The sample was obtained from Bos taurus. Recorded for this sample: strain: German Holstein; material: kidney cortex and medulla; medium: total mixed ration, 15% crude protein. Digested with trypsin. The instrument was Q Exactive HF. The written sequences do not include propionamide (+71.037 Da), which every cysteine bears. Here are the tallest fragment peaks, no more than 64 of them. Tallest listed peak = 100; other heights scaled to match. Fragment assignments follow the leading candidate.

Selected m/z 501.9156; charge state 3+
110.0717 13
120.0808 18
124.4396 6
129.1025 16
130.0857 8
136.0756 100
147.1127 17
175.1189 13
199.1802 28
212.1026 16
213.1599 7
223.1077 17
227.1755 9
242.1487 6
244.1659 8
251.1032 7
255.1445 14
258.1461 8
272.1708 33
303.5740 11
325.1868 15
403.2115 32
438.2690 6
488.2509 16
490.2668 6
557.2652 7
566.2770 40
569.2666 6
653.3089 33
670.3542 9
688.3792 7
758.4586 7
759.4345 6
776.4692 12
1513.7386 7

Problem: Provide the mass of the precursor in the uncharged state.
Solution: Using (m/z − 1.00728) × 3, the mass is 1502.725 Da.

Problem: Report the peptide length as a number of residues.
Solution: It contains 12 residues.

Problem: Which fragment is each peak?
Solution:
y1 175.1189
y2 272.1708
y3 403.2115
y4 566.2770
y5 653.3089
b4 488.2509
y2-NH3 255.1445
b6-H2O 670.3542
int. LI-CO 199.1802
int. PN 212.1026
int. SY-CO 223.1077
int. LI 227.1755
int. SY 251.1032
int. PNL 325.1868
int. PNLI 438.2690
imm Y 136.0756

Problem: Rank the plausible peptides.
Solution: YPNLISYSYMPR
Confidence: 0.99
Other contenders: none

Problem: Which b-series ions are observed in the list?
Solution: b4.

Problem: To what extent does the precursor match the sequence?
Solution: Computed m/z 501.9149, giving +1.5 ppm error.

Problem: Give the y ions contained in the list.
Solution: y1, y2, y3, y4 and y5.

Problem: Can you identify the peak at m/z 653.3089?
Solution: m/z 653.3089 represents y5, namely the last 5 residues (SYMPR), charge 1+.